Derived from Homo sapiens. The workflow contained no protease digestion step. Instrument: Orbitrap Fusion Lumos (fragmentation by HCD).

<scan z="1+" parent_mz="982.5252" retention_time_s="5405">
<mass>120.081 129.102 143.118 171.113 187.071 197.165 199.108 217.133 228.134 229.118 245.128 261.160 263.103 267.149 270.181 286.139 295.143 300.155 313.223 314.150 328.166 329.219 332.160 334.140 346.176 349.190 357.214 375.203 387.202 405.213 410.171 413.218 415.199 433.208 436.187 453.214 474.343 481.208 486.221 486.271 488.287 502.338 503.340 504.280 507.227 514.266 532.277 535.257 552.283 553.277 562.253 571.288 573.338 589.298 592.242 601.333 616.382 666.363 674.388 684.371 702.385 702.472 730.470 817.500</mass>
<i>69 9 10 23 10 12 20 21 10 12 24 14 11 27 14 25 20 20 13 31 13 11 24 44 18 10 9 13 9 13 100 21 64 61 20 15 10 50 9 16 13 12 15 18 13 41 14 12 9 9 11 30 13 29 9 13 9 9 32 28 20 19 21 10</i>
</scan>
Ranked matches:
* TPFSVGLVY (confidence 99%)
Formula: C48H71N9O13 | Calculated monoisotopic mass: 981.5171 Da | Precursor error: +0.8 ppm | Intensity explained: 43%
Assigned peaks:
120.081 → F immonium
171.113 → a2
199.108 → b2
270.181 → internal-VGL
314.150 → internal-PFS-H2O
332.160 → internal-PFS
346.176 → b3
357.214 → internal-SVGL
405.213 → a4
415.199 → b4-H2O
433.208 → b4
504.280 → a5
514.266 → b5-H2O
532.277 → b5
571.288 → b6-H2O
589.298 → b6
601.333 → internal-PFSVGL
674.388 → a7
684.371 → b7-H2O
702.385 → b7